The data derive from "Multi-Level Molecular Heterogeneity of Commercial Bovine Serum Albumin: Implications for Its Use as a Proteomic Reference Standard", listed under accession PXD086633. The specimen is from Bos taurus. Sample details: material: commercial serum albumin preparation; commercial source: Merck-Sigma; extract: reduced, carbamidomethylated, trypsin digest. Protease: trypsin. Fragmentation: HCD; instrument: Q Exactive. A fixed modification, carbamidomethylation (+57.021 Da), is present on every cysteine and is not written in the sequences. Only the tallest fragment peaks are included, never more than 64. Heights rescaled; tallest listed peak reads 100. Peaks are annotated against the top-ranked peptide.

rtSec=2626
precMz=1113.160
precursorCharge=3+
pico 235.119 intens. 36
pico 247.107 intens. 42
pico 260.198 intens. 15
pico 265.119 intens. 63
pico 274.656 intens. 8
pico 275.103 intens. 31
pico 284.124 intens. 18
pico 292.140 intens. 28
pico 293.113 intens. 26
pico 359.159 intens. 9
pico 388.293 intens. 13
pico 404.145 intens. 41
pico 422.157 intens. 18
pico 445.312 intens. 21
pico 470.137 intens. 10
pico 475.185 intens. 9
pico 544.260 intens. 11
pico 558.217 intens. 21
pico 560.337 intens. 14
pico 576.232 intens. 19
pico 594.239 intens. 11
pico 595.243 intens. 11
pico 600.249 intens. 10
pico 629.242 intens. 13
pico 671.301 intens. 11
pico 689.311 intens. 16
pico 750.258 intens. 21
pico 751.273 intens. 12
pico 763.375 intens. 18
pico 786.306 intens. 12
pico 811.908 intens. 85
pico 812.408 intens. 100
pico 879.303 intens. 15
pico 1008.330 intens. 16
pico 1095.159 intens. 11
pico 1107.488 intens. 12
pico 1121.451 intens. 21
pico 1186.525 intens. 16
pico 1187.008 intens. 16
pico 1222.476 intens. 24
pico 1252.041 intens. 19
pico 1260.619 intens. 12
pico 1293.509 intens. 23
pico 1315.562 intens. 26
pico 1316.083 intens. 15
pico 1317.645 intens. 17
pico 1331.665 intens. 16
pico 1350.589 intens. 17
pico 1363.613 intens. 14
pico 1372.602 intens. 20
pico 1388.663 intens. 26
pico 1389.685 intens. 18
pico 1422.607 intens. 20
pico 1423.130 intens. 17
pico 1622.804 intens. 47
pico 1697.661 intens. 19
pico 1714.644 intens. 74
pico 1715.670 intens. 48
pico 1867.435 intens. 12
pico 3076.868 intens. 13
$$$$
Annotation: -
Peptide call: not identified
Precursor neutral mass: 3336.458 Da